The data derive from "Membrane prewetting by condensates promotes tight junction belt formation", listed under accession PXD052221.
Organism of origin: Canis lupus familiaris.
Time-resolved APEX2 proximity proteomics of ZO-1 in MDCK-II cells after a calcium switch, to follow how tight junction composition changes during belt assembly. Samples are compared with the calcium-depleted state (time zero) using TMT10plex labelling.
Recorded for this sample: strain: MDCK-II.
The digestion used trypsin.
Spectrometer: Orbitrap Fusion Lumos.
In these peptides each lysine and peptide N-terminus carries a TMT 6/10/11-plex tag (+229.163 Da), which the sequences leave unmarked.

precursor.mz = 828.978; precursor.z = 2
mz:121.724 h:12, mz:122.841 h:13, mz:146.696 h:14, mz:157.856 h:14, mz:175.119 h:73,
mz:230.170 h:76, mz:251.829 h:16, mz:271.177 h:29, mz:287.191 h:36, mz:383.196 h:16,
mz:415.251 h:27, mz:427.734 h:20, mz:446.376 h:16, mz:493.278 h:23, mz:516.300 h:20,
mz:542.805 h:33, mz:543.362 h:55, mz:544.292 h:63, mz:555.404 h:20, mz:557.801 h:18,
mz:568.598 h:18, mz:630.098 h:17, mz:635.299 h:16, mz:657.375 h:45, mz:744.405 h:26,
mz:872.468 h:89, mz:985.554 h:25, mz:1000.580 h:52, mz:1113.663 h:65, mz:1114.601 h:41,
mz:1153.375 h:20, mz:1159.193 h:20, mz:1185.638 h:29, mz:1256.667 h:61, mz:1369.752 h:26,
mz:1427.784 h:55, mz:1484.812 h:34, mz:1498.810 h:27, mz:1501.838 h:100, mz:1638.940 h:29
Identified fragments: y1 175.119; intact tag 230.170; y2-NH3 271.177; b1 287.191; b2 415.251; a3 516.300; y5 543.362; b3 544.292; b4 657.375; b5 744.405; b6 872.468; b7 985.554; y9 1000.580; y10 1113.663; b8 1114.601; b9 1185.638; b10 1256.667; b11 1369.752
Assignment: GQELSQLEAAILR
Confidence: 0.99
Lower-ranked matches: none in contention
Modified residues: only the fixed ones | Calculated mass: 1655.9409 Da | Intensity explained: 60% | Backbone bonds with an ion: 12 of 12 | Protein match: Envoplakin (EVPL, A0A8P0SAJ2) | Location: 1675-1687 | Protein's organism: Canis lupus | Measured neutral mass: 1655.941 Da